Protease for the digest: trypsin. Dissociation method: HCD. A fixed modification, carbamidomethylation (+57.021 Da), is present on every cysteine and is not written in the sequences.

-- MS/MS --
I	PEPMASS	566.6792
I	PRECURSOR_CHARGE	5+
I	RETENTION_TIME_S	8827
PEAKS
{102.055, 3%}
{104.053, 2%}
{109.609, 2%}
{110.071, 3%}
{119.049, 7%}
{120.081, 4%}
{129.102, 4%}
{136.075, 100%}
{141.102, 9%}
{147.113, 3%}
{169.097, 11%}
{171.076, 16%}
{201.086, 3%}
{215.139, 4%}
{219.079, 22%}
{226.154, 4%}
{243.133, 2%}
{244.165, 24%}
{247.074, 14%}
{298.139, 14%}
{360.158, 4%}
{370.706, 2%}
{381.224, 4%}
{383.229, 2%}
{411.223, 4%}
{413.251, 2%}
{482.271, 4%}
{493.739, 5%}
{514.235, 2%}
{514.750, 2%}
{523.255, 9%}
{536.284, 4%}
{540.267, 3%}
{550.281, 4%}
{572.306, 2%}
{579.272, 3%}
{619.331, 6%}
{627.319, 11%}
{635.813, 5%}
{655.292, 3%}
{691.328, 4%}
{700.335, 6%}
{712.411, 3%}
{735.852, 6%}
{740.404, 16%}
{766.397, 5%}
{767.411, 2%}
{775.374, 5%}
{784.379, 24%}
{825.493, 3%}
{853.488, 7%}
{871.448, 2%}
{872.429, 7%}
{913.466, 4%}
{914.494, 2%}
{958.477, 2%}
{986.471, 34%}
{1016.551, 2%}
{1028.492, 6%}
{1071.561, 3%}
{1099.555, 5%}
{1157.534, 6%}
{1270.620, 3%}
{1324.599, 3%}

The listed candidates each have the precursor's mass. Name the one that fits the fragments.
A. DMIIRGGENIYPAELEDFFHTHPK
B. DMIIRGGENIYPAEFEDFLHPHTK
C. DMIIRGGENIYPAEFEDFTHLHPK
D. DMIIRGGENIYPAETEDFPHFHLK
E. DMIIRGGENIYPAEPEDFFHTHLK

DMIIRGGENIYPAELEDFFHTHPK, option A. Number of matched b and y ions: 24 for A, 16 for B, 16 for C, 14 for D and 14 for E.

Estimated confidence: 0.99
Ions assigned: imm. E (102.055) | imm. M (104.053) | imm. H (110.071) | imm. F (120.081) | y1-H2O (129.102) | imm. Y (136.075) | int PA-CO (141.102) | y1 (147.113) | int PA (169.097) | int AE (201.086) | int EL-CO (215.139) | a2 (219.079) | y2-H2O (226.154) | int EL (243.133) | y2 (244.165) | b2 (247.074) | int PAE (298.139) | b3 (360.158) | y3 (381.224) | int PAEL (411.223) | y4 (482.271) | b9^2+ (493.739) | y8^2+ (514.750) | y13^3+ (523.255) | int PAELE (540.267) | b10^2+ (550.281) | y9^2+ (579.272) | y5 (619.331) | y10^2+ (635.813) | int PAELED (655.292) | y11-H2O^2+ (691.328) | y11^2+ (700.335) | y12^2+ (735.852) | y6 (766.397) | y13-H2O^2+ (775.374) | y13^2+ (784.379) | b8 (872.429) | y7 (913.466) | a9 (958.477) | b9 (986.471) | y8 (1028.492) | a10 (1071.561) | b10 (1099.555) | y9 (1157.534) | y10 (1270.620)